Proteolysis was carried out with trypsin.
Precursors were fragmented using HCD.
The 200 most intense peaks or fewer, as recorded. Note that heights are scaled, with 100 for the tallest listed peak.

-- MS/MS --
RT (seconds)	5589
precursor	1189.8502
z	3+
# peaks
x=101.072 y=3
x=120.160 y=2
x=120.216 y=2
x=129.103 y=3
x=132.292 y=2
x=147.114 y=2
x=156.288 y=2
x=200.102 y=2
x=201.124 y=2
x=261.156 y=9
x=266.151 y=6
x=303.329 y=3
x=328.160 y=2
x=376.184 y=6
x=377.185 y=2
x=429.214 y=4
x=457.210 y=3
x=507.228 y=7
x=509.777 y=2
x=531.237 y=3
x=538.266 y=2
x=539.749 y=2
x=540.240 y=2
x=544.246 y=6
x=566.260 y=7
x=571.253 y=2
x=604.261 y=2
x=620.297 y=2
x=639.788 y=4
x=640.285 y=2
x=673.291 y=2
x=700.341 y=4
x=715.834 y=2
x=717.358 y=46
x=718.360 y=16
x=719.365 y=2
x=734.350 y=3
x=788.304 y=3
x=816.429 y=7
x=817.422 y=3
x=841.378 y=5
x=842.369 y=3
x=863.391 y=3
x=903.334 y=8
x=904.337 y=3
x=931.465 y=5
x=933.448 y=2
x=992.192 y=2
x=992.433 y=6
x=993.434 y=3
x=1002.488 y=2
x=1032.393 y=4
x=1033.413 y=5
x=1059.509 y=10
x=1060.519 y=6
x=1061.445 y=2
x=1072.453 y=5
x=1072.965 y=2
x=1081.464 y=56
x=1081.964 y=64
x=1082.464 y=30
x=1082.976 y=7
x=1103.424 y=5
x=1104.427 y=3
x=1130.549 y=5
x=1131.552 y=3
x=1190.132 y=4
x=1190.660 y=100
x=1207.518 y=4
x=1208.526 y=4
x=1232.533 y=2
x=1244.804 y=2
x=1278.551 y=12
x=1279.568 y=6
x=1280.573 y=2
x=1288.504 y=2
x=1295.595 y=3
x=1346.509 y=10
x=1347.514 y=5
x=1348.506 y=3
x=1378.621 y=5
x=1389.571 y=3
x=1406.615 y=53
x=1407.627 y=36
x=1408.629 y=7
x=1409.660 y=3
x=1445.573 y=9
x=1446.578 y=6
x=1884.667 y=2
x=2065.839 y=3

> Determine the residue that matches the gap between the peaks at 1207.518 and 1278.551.
The gap comes to 71.033. The residue that fits is alanine (A), residue mass 71.037.

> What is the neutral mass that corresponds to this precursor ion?
The value is 3566.529 Da, the product of (m/z − 1.00728) and 3.

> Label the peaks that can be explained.
ion	m/z
y1	147.114
y2	261.156
y3	376.184
y4	507.228
y5	620.297
y6	717.358
y7	816.429
y8	931.465
y9	1002.488
y10	1059.509
y11	1130.549
y20^2	1081.464
b5	566.260
b7	734.350
b8	863.391
b9	992.433
b10^2	540.240
b11	1207.518
b11^2	604.261
b12	1278.551
b12^2	639.788
b13	1406.615
y1-H2O	129.103
y6-NH3	700.341
y20-H2O^2	1072.453
b10-H2O	1061.445
b10-H2O^2	531.237
b13-NH3	1389.571
a2	201.124
a5	538.266
a13	1378.621
internal-QA	200.102
internal-PPA	266.151
internal-QAQ	328.160
internal-PPAY	429.214
internal-PLMD	457.210
internal-PLMDN	571.253
imm. Q	101.072
y3 iso1	377.185
b12^2 iso1	640.285
y6 iso1	718.360
y6 iso2	719.365
b9 iso1	993.434
y10 iso1	1060.519
y20^2 iso1	1081.964
y20^2 iso2	1082.464
y11 iso1	1131.552
b11 iso1	1208.526
b13 iso1	1407.627
b13 iso2	1408.629

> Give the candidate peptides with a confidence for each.
DLEAHPAEESQAQPPAYDEDDEAGADVPLMDNK
Assignment confidence: 99%

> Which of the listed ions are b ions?
b5, b7, b8, b9, b10, b11, b12 and b13.

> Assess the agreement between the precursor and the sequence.
The error is +0.6 ppm relative to the theoretical m/z of 1189.8495.

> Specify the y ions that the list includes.
y1, y2, y3, y4, y5, y6, y7, y8, y9, y10, y11 and y20.